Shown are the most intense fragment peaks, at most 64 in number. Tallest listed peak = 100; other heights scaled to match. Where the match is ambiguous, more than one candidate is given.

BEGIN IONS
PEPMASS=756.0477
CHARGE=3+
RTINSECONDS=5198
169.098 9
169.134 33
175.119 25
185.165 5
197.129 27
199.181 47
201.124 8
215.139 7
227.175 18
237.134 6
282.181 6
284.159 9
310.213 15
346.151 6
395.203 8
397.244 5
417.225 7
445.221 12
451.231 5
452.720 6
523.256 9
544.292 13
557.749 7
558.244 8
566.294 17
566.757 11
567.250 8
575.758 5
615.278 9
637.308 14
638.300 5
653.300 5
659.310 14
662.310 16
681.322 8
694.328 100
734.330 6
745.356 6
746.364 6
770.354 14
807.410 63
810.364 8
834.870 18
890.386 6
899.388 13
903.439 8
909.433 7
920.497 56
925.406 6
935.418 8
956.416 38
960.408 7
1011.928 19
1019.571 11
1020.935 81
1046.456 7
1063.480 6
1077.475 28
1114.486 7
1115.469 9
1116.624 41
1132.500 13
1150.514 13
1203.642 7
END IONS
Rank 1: QPHVVDSN[Deamidated]GQSPVLIGNQGYR, very likely
Modifications: deamidation on N8
Theoretical neutral mass: 2265.1138 Da
Mass error: +3.3 ppm
Explained intensity: 61%
Cleavages seen: 11 of 20
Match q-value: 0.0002
From protein: Ig-like domain-containing protein (igcm-3, A0A8S4QC16)
Organism: Caenorhabditis elegans
Precursor neutral mass: 2265.121 Da
Residues the ladder does not order: Q1-G9, G19-Y20
Interpreted peaks:
175.119,y1
395.203,y3
523.256,y4
637.308,y5
694.328,y6
807.410,y7
920.497,y8
1019.571,y9
1116.624,y10
1203.642,y11
935.418,b9
1063.480,b10
1150.514,b11
575.758,b11²⁺
346.151,b3-NH3
445.221,b4-NH3
544.292,b5-NH3
659.310,b6-NH3
745.356,b7-H2O
1046.456,b10-NH3
1132.500,b11-H2O
566.757,b11-H2O²⁺
567.250,b11-NH3²⁺
615.278,b12-H2O²⁺
169.134,internal-PV-CO
197.129,internal-PV
199.181,internal-LI-CO
227.175,internal-LI
237.134,internal-HV
284.159,internal-SPV
310.213,internal-PVL
397.244,internal-SPVL
451.231,internal-HVVD

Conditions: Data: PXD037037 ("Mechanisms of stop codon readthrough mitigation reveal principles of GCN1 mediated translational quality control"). Species listed for the study: Caenorhabditis elegans and Homo sapiens. enzyme=trypsin. These are HCD spectra acquired on Q Exactive HF.